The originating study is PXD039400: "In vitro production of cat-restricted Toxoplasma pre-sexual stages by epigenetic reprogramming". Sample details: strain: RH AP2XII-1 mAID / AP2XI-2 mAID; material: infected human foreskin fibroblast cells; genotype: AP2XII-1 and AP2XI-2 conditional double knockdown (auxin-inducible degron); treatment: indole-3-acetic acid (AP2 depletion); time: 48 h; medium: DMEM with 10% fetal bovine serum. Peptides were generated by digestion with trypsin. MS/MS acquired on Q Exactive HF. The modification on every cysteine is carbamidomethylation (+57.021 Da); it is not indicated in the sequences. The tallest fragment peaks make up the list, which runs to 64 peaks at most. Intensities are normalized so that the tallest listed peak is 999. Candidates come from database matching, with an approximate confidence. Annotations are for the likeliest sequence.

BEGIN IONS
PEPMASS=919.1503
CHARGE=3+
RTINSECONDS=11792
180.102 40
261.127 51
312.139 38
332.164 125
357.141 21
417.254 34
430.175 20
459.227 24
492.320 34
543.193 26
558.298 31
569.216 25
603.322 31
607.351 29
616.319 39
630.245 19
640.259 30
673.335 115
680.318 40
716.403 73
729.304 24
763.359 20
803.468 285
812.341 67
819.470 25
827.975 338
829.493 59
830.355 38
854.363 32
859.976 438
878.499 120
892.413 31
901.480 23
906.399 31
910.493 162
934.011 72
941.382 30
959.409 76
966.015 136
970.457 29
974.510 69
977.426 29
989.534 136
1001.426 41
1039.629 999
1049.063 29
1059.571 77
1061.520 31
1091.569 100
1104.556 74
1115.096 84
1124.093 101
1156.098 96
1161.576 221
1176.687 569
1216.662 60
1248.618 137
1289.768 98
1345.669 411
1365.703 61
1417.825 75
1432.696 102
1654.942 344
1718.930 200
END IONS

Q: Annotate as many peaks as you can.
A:
m/z 603.32: y5
m/z 716.40: y6 +L
m/z 829.49: y7 +L
m/z 1039.63: y9 +PL
m/z 1176.69: y10 +H
m/z 1289.77: y11 +I
m/z 1417.83: y12 +Q
m/z 1718.93: y15 +PGM(ox)
m/z 859.98: y15++
m/z 910.49: y16++ +T
m/z 974.51: y17++ +Q
m/z 1091.57: y19++ +SF
m/z 1156.10: y20++ +E
m/z 261.13: b2 +IM(ox)
m/z 332.16: b3 +A
m/z 1654.94: y15-CH4SO
m/z 827.98: y15-CH4SO++
m/z 878.50: y16-CH4SO++
m/z 901.48: y16-H2O++
m/z 966.02: y17-NH3++
m/z 1059.57: y19-CH4SO++
m/z 1124.09: y20-CH4SO++
m/z 430.18: internal PGM(ox)Q
m/z 680.32: internal PGM(ox)QIH

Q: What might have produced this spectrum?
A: IM(ox)AIESFQTPGM(ox)QIHPLLLQNVSR (99%)